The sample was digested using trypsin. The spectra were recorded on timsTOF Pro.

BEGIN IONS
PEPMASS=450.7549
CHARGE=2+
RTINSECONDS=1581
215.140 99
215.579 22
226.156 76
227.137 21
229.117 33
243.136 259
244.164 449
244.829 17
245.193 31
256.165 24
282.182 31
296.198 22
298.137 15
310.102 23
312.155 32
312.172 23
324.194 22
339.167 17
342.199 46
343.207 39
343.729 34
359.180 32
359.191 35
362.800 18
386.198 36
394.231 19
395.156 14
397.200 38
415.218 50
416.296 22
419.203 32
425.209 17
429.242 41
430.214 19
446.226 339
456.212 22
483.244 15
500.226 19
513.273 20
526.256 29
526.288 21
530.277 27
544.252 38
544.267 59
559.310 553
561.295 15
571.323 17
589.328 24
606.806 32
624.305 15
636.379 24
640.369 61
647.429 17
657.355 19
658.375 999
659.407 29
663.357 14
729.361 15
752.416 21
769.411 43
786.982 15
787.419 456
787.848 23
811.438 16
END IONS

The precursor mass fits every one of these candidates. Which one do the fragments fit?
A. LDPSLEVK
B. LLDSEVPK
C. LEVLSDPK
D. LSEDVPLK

LEVLSDPK (C).

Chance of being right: 0.99
Ion assignments: 244.164 is y2; 359.191 is y3; 446.226 is y4; 559.310 is y5; 658.375 is y6; 787.419 is y7; 243.136 is b2; 342.199 is b3; 657.355 is b6; 226.156 is y2-H2O; 227.137 is y2-NH3; 640.369 is y6-H2O; 769.411 is y7-H2O; 324.194 is b3-H2O; 215.140 is a2; 229.117 is internal EV; 415.218 is internal VLSD